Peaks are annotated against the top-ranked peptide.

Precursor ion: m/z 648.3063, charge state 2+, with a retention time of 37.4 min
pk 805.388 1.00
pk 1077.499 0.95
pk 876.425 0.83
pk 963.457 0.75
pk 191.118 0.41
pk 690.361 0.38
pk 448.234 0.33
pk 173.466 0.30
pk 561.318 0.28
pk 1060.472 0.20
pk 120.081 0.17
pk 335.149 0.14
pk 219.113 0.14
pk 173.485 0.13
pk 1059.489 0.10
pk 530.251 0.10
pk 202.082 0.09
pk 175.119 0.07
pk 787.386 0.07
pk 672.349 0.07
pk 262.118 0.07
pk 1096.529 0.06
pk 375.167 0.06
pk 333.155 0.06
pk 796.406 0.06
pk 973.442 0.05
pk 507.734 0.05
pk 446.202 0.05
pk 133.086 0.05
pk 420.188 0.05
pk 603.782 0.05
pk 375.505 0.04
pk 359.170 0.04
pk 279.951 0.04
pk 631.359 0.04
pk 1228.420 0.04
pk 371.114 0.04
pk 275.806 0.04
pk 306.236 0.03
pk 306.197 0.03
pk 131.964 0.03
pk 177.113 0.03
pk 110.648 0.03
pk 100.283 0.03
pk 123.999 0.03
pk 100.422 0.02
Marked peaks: y1 at 175.12, y2 at 335.15, y3 at 448.23, y4 at 561.32, y5 at 690.36, y6 at 805.39, y7 at 876.43, y8 at 963.46, y9 at 1077.50, b2 at 219.11, b3 at 333.16, b4 at 420.19, y5-H2O at 672.35, y9-H2O at 1059.49, y9-NH3 at 1060.47, y9-H2O++ at 530.25, y10-H2O++ at 603.78, a2 at 191.12, int. NS at 202.08, int. FN at 262.12, immonium F at 120.08
Leading candidate: AFNSADEILC(cam)R
Confidence in the match: 99%
Calculated monoisotopic mass: 1294.5976 Da
Precursor mass error: +0.4 ppm
Explained intensity: 82%
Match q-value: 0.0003
From protein: Nucleoporin NSP1 (nsp1, B6K209)
Location: 478-488
Neutral mass: 1294.598 Da
Order not fixed by the main ion series: A1-F2

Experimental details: The sample was prepared from Schizosaccharomyces japonicus. Experimental condition: material: vegetative cells; genotype: Pab2-TurboID fusion; treatment: bait: Pab2-TurboID proximity labeling; extract: streptavidin enrichment of biotinylated proteins. Digestion protease: trypsin. Mass spectrometer Orbitrap Fusion, fragmentation HCD.